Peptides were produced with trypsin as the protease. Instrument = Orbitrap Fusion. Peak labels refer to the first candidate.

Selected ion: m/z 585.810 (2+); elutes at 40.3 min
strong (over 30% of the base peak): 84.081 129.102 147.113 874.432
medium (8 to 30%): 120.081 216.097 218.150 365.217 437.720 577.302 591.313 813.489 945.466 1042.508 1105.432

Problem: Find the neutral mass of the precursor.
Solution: 1169.605 Da, found by subtracting 1.00728 from the m/z and multiplying the difference by 2.

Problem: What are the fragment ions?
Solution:
* 84.081 = imm. K-NH3
* 874.432 = y8
* 129.102 = y1-H2O
* 147.113 = y1
* 1042.508 = y10
* 945.466 = y9
* 437.720 = y8^2+
* 591.313 = y5
* 218.150 = y2
* 120.081 = imm. F
* 365.217 = y3
* 577.302 = parent-NH3^2+

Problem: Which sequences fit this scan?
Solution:
* KPAPGEPEFAK | 0.99

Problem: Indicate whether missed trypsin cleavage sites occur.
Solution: No site was missed.

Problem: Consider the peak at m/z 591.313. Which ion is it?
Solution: m/z 591.313 corresponds to y5, i.e. the last 5 residues (PEFAK), charge 1+.

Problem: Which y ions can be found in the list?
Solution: y1, y2, y3, y5, y8, y9 and y10.

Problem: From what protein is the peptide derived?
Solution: Biotin carboxyl carrier protein of acetyl-CoA carboxylase (CHLRE_17g715250v5, A8JDA7), residues 165 to 175.